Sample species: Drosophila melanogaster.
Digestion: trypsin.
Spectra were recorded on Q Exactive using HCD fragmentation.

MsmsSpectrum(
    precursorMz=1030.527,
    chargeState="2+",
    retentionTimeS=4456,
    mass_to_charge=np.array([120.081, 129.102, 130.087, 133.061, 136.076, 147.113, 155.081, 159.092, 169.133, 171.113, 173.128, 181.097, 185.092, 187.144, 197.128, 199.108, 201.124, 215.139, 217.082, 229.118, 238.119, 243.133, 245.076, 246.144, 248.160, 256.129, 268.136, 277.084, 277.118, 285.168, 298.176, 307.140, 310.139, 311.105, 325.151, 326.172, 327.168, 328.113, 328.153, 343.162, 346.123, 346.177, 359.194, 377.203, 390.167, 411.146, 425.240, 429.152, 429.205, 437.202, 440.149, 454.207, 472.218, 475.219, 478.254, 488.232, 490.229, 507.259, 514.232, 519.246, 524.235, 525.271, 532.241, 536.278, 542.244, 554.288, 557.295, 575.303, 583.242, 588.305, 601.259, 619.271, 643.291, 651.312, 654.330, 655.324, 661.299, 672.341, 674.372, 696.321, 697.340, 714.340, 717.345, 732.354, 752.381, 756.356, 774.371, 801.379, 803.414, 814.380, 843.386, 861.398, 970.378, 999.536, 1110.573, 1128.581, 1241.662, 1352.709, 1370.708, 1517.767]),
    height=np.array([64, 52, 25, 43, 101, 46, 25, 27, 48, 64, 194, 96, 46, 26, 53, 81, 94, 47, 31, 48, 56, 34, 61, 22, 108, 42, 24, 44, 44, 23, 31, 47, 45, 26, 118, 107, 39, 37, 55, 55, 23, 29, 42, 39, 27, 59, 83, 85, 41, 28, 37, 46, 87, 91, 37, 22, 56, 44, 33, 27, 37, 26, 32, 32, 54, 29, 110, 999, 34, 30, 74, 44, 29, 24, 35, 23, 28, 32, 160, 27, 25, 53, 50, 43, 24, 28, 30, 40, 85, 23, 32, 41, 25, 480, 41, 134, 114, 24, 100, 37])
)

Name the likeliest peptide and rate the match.
#1 SISGPTFELEPVEVPTETK (0.99)

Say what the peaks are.
120.081 [imm. F], 129.102 [y1-H2O], 130.087 [y1-NH3], 147.113 [y1], 155.081 [internal GP], 169.133 [internal PV-CO], 171.113 [internal PT-CO], 173.128 [a2], 181.097 [internal PT-H2O], 197.128 [internal PV], 199.108 [internal PT], 201.124 [b2], 215.139 [internal EL-CO], 229.118 [internal VE], 238.119 [internal GPT-H2O], 243.133 [internal EL], 248.160 [y2], 256.129 [internal GPT], 277.118 [internal FE], 298.176 [internal VPT], 310.139 [internal PTE-H2O], 326.172 [internal EPV], 327.168 [b4-H2O], 328.153 [internal PTE], 343.162 [internal SGPT], 346.177 [internal PTF], 359.194 [y3-H2O], 377.203 [y3], 425.240 [internal PVEV], 475.219 [internal PTFE], 478.254 [y4], 519.246 [internal FELE], 525.271 [b6-H2O], 557.295 [y5-H2O], 575.303 [y5], 588.305 [internal PTFEL], 672.341 [b7-H2O], 674.372 [y6], 717.345 [internal PTFELE], 801.379 [b8-H2O], 803.414 [y7], 999.536 [y9], 1110.573 [y10-H2O], 1128.581 [y10], 1241.662 [y11], 1370.708 [y12], 1517.767 [y13]

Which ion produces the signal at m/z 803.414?
Peak at m/z 803.414, assigned y7: the last 7 residues (EVPTETK), charge 1+.